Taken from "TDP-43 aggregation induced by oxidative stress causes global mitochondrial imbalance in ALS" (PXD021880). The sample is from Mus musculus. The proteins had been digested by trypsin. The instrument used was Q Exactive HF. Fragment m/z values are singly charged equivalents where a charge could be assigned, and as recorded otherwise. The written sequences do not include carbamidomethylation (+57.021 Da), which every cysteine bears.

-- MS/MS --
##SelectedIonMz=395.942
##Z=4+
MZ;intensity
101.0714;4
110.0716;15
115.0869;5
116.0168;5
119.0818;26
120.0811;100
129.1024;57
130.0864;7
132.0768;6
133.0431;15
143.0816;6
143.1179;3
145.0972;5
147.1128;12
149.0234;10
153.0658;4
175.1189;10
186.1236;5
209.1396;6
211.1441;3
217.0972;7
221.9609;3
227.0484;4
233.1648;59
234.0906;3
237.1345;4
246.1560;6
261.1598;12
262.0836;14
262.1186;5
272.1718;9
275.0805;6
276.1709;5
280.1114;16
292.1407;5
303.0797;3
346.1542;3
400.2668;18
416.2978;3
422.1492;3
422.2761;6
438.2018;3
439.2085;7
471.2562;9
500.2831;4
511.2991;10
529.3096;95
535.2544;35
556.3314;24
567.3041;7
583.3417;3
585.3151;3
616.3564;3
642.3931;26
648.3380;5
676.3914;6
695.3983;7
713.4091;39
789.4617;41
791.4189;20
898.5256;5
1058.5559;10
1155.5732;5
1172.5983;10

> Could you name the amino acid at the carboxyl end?
Lysine, written K.

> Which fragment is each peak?
147.11 [y1], 422.28 [y3], 616.36 [y5], 713.41 [y6], 898.53 [y8], 1058.56 [y9], 1172.60 [y10], 262.08 [b2], 129.10 [y1-H2O], 130.09 [y1-NH3], 1155.57 [y10-NH3], 234.09 [a2], 292.14 [int PGH], 346.15 [int CGK], 422.15 [int CFN], 439.21 [int PGHF], 567.30 [int PGHFK], 110.07 [immonium H], 120.08 [immonium F], 133.04 [immonium C(cam)]

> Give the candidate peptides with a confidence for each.
TCFNCGKPGHFKK - 99%